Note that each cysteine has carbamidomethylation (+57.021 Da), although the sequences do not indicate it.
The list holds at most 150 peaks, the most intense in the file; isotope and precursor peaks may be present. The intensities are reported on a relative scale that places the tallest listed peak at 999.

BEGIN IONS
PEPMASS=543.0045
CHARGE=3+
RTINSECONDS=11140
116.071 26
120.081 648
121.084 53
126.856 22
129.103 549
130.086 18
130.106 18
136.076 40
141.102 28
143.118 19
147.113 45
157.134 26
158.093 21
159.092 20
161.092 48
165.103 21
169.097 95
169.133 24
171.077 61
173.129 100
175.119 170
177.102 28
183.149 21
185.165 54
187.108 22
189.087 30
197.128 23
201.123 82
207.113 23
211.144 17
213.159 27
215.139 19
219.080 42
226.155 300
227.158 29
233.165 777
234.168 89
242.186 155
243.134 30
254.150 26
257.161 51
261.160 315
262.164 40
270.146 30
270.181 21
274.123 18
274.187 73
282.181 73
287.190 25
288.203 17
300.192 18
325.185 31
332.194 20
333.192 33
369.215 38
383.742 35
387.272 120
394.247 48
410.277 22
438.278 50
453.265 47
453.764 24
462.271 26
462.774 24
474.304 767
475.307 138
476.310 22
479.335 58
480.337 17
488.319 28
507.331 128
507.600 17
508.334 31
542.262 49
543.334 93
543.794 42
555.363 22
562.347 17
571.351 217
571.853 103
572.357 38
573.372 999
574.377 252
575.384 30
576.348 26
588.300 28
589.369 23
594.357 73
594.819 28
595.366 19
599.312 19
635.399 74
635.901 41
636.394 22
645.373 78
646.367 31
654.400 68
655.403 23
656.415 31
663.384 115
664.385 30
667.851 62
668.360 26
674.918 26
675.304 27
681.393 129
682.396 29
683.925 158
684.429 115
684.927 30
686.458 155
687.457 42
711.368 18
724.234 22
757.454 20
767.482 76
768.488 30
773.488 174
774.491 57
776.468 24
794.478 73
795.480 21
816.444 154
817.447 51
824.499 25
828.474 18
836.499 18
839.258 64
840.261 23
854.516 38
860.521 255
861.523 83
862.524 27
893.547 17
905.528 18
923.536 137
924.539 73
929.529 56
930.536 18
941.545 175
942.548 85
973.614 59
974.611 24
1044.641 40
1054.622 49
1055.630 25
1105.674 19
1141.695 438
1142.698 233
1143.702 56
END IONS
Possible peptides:
1. LFPKPAISSIVSIVR (prob. 99%)
Mods: none; Chemical formula: C77H131N19O19; Mass error: +3.0 ppm; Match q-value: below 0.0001; Residues the ladder does not order: none
Matched peaks:
* 573.372 = y5
* 233.165 = a2
* 474.304 = y4
* 120.081 = imm(F)
* 1141.695 = y11
* 261.160 = b2
* 226.155 = int PK
* 860.521 = y8
* 574.377 = y5 isotope
* 1142.698 = y11 isotope
* 571.351 = y11++
* 941.545 = b9
* 773.488 = y7
* 175.119 = y1
* 683.925 = y13++
* 686.458 = y6
* 475.307 = y4 isotope
* 923.536 = b9-H2O
* 507.331 = int PKPAI
* 387.272 = y3
* 684.429 = y13++ isotope
* 571.853 = y11++ isotope
* 173.129 = int IS-CO
* 169.097 = int PA
* 234.168 = a2 isotope
* 942.548 = b9 isotope
* 861.523 = y8 isotope
* 201.123 = int IS
* 767.482 = b7
* 635.399 = y12++
* 282.181 = int PAI
* 274.187 = y2
* 924.539 = b9-H2O isotope
* 654.400 = b6
* 973.614 = y9
* 774.491 = y7 isotope
* 1143.702 = y11 2nd isotope
* 185.165 = int IV-CO
* 121.084 = imm(F) isotope
* 257.161 = y2-NH3
* 1054.622 = b10
* 394.247 = int PKPA
* 687.457 = y6 isotope
* 635.901 = y12++ isotope
* 262.164 = b2 isotope
* 1044.641 = y10
* 854.516 = b8
* 369.215 = int PAIS
* 572.357 = y11++ 2nd isotope
* 508.334 = int PKPAI isotope
* 768.488 = b7 isotope
* 575.384 = y5 2nd isotope
* 684.927 = y13++ 2nd isotope
* 227.158 = int PK isotope
* 141.102 = int PA-CO
* 862.524 = y8 2nd isotope
* 213.159 = int IV
* 462.271 = b9-H2O++
* 674.918 = y13-H2O++
* 1055.630 = b10 isotope
* 287.190 = y5++
* 974.611 = y9 isotope
* 462.774 = b9-H2O++ isotope
* 655.403 = b6 isotope
* 636.394 = b6-H2O
* 187.108 = int VS
* 555.363 = y5-H2O
* 410.277 = int KPAI
* 476.310 = y4 2nd isotope
* 158.093 = y1-NH3
* 757.454 = y14++
* 836.499 = b8-H2O
* 300.192 = int SIV
* 562.347 = y11-H2O++

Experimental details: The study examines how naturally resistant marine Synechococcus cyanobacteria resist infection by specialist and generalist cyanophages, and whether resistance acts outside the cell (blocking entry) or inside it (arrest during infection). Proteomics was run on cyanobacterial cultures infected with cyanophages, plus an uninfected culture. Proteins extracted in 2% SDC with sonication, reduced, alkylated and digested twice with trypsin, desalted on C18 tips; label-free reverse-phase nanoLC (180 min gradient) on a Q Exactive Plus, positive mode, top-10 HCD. Recorded for this sample: organism: Synechococcus; treatment: cyanophage infection. Enzyme: trypsin. The method of fragmentation was HCD.